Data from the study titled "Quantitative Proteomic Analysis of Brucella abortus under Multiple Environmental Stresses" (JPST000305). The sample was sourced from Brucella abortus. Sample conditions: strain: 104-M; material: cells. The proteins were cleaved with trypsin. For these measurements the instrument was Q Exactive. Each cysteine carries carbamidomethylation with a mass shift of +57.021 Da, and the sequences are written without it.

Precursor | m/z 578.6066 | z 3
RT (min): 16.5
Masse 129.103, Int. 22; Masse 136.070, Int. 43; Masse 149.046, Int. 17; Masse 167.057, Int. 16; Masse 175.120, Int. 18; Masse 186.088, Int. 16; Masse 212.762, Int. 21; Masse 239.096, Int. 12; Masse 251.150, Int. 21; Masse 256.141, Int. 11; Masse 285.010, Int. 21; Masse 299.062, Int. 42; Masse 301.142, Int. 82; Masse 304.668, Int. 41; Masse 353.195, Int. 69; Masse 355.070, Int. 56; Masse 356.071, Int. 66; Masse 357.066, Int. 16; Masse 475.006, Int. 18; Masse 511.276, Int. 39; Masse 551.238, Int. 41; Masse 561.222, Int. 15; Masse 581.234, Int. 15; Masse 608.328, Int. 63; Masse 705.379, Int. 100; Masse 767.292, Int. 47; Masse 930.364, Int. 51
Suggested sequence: ADEHQGEYVPPHAQR
Confidence: 99%
Mods: none
Backbone bonds with an ion: 7 of 14
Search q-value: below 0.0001
Protein match: Aminopeptidase P (BruAb1_1413, Q57C91)
Protein positions: 39-53
Neutral mass: 1732.798 Da
Peak annotations: y1 at 175.120 | int(QG) at 186.088 | y4^2+ at 256.141 | y5^2+ at 304.668 | y6^2+ at 353.195 | y4 at 511.276 | b5 at 581.234 | y5 at 608.328 | y6 at 705.379 | b7 at 767.292 | b8 at 930.364